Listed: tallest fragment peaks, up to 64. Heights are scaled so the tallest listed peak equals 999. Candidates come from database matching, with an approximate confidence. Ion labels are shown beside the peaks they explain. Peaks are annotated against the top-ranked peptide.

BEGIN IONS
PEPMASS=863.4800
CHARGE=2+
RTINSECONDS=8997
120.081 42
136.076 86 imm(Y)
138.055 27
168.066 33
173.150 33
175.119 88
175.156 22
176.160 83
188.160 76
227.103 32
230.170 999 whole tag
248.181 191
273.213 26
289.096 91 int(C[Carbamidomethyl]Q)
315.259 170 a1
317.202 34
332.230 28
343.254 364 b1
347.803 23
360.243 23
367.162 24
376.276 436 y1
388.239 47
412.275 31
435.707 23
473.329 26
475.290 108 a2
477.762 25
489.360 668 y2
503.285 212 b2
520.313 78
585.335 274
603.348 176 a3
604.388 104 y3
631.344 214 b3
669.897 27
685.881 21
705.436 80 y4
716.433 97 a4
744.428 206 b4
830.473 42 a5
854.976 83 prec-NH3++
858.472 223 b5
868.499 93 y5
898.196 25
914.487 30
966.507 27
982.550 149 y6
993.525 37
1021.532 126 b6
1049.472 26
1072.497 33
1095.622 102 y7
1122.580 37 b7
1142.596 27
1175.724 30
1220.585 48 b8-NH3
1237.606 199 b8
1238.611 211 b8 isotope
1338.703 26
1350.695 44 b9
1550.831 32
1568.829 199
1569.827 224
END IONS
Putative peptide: [TMT6plex]-LC[Carbamidomethyl]QLNYTDIK[TMT6plex] (near certain)
Calculated mass: 1724.9537 Da
Error: -4.8 ppm
Bond coverage: 9 of 9

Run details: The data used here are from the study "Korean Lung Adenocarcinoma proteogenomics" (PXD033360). The sample comes from Homo sapiens. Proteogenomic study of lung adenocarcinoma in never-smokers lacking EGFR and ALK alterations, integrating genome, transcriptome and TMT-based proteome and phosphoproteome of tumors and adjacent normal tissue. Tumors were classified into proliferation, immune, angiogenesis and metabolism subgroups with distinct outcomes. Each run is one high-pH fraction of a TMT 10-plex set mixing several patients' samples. The sample: material: lung tissue; clinical group: never-smoker lung adenocarcinoma without EGFR or ALK alteration; extract: tryptic peptides, high-pH reversed-phase fraction, global proteome; fraction: 11. enzyme=trypsin. Spectra were recorded on Q Exactive using HCD fragmentation.